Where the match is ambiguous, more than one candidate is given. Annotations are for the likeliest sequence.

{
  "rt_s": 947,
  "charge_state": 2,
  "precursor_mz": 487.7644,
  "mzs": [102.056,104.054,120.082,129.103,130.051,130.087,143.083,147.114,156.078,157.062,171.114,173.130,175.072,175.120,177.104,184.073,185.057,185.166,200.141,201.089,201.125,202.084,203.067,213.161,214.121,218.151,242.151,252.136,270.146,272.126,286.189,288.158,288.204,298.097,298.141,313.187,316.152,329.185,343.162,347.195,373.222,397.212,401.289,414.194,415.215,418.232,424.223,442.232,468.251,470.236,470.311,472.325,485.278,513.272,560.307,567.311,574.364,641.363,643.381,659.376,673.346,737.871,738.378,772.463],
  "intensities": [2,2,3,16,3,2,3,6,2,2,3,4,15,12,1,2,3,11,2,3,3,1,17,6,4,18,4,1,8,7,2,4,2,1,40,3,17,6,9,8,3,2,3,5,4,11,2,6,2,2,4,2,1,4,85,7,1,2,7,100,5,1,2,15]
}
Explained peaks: y1+ 147.11, y2+ 218.15, y3+ 347.20, y4+ 418.23, y6+ 560.31, y7+ 659.38, y8+ 772.46, b2+ 203.07, b3+ 316.15, y1-H2O+ 129.10, y1-NH3+ 130.09, y2-H2O+ 200.14, y2-NH3+ 201.13, y3-H2O+ 329.19, y7-H2O+ 641.36, b2-H2O+ 185.06, b3-H2O+ 298.14, b4-H2O+ 397.21, b5-H2O+ 468.25, a2+ 175.07, a3+ 288.16, AA internal 143.08, VA internal 171.11, IV-CO internal 185.17, AE internal 201.09, IV internal 213.16, AAA internal 214.12, VAA internal 242.15, AAE internal 272.13, VAAA internal 313.19, AAAE internal 343.16, E immonium 102.06
Top candidate: DSIVAAAEAK
Probability: 0.99
Matched intensity: 80%; Backbone bonds with an ion: 7 of 9; Source protein: ATP synthase subunit b (atpF, A0A4P6HP38); Precursor neutral mass: 973.514 Da; Stretches of unproven order: D1-S2

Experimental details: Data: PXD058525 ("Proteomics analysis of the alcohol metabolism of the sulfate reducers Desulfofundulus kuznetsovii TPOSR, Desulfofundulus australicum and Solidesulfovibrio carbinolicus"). The sample: material: cells; genotype: wild type; treatment: electron donor: ethanol; dose: 20 mM; medium: sulfate basal medium with cobalt and vitamin B12; time: mid-exponential phase. For digestion, trypsin was used. Instrument and fragmentation method: Orbitrap Exploris 480, HCD.